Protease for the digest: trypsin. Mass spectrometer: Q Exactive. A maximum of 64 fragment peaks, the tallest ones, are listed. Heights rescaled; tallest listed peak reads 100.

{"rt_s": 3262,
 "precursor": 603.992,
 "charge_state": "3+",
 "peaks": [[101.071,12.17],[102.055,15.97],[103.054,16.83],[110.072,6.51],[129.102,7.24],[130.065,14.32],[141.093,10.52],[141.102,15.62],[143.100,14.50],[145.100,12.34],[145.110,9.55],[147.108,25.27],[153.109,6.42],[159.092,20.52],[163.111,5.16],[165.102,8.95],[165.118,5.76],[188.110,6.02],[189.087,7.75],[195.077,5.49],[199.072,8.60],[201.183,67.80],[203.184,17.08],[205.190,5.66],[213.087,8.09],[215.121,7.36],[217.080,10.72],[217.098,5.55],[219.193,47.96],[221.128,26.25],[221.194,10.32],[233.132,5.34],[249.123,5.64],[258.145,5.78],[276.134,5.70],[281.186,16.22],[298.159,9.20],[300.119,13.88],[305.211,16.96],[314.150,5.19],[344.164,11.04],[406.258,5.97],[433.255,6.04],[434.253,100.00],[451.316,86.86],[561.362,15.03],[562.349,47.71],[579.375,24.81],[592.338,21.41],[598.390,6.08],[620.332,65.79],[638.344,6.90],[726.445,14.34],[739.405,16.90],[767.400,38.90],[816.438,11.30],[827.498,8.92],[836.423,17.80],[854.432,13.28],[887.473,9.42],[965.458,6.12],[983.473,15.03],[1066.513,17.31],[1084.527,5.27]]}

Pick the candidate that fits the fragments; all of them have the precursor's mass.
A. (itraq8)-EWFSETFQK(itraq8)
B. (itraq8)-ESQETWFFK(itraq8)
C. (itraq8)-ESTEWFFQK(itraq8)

Choice A, (itraq8)-EWFSETFQK(itraq8). Number of matched b and y ions: 10 for A, 3 for B and 5 for C.

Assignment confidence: 99%
Peak identities:
- 451.316: y1
- 579.375: y2
- 726.445: y3
- 827.498: y4
- 434.253: b1
- 620.332: b2
- 767.400: b3
- 854.432: b4
- 983.473: b5
- 1084.527: b6
- 561.362: y2-H2O
- 562.349: y2-NH3
- 836.423: b4-H2O
- 965.458: b5-H2O
- 1066.513: b6-H2O
- 406.258: a1
- 592.338: a2
- 739.405: a3
- 189.087: int. SE-CO
- 199.072: int. SE-H2O
- 217.080: int. SE
- 221.128: int. TF-CO
- 249.123: int. TF
- 276.134: int. FQ
- 101.071: immonium Q
- 102.055: immonium E
- 159.092: immonium W
- 305.211: tag ion